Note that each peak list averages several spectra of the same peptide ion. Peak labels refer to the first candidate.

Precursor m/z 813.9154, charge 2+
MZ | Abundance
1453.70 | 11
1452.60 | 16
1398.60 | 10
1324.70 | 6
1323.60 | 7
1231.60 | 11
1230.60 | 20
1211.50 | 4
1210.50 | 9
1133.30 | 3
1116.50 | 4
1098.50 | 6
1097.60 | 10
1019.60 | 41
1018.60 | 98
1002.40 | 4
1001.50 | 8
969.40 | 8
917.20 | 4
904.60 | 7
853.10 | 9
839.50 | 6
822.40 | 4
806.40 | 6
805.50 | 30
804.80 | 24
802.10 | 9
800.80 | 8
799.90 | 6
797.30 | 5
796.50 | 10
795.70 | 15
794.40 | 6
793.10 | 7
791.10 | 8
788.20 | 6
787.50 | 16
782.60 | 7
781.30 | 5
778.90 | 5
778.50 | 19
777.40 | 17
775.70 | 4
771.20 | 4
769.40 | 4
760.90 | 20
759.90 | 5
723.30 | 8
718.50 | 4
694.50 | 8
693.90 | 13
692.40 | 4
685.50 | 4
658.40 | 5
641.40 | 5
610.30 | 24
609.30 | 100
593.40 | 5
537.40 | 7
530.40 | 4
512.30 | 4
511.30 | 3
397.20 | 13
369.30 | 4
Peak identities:
530.40 → y4
658.40 → y5
805.50 → y6
904.60 → y7
1018.60 → y8
1230.60 → y10
693.90 → y11++
397.20 → b3
609.30 → b5
723.30 → b6
822.40 → b7
969.40 → b8
1097.60 → b9
1210.50 → b10
1323.60 → b11
1452.60 → b12
512.30 → y4-H2O
641.40 → y5-NH3
787.50 → y6-H2O
1001.50 → y8-NH3
1116.50 → y9-NH3
369.30 → a3
794.40 → a7
804.80 → prec-H2O++
610.30 → b5 13C
806.40 → y6 13C
1002.40 → y8-NH3 13C
1019.60 → y8 13C
1098.50 → b9 13C
1211.50 → b10 13C
1231.60 → y10 13C
1324.70 → b11 13C
1453.70 → b12 13C
Peptide call: Q[-17.0265]ERPDNVFQLLER (near certain)
Mods: cyclisation to pyroglutamate on Q1 | Formula: C71H111N21O23 | Calculated mass: 1625.8162 Da | From protein: Pre-mRNA-processing factor 39 (prp39, O74970) | Location: 157-169 | Order taken from the database: Q1-E2, P4-D5

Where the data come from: Origin (species): Schizosaccharomyces pombe. Dissociation method: CID. The fragment scans are low resolution (about ±0.5 m/z).